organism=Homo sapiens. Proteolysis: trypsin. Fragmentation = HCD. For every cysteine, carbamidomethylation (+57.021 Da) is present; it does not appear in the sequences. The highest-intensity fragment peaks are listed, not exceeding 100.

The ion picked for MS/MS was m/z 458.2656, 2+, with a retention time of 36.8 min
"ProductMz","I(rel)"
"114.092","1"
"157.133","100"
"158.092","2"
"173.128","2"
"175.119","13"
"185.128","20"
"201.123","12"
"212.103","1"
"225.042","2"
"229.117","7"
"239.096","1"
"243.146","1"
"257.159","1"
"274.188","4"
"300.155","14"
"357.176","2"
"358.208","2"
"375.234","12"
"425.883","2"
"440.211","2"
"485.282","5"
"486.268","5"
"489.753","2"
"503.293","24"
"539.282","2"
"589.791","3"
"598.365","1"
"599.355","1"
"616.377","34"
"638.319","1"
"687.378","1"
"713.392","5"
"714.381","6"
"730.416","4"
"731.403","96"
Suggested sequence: AIN[+0.9840]LQTVR (99%)
PTMs: deamidation on N3; Formula: C39H70N12O13; Theoretical neutral mass: 914.5185 Da; Share of listed intensity explained: 94%; Bond coverage: 6 of 7; Protein match: Mucolipin-3 (MCOLN3, Q8TDD5); Taxon: Homo sapiens; Measured neutral mass: 914.517 Da; Residues the ladder does not order: A1-I2
Fragment assignments: 157.133 a_2, 158.092 y_1-NH3, 173.128 internal-TV-CO, 175.119 y_1, 185.128 b_2, 201.123 internal-TV, 229.117 internal-IN[+0.9840], 243.146 y_4-H2O²⁺, 257.159 y_2-NH3, 274.188 y_2, 300.155 b_3, 357.176 internal-N[+0.9840]LQ, 358.208 y_3-NH3, 375.234 y_3, 485.282 y_4-H2O, 486.268 y_4-NH3, 503.293 y_4, 598.365 y_5-H2O, 599.355 y_5-NH3, 616.377 y_5, 713.392 y_6-H2O, 714.381 y_6-NH3, 731.403 y_6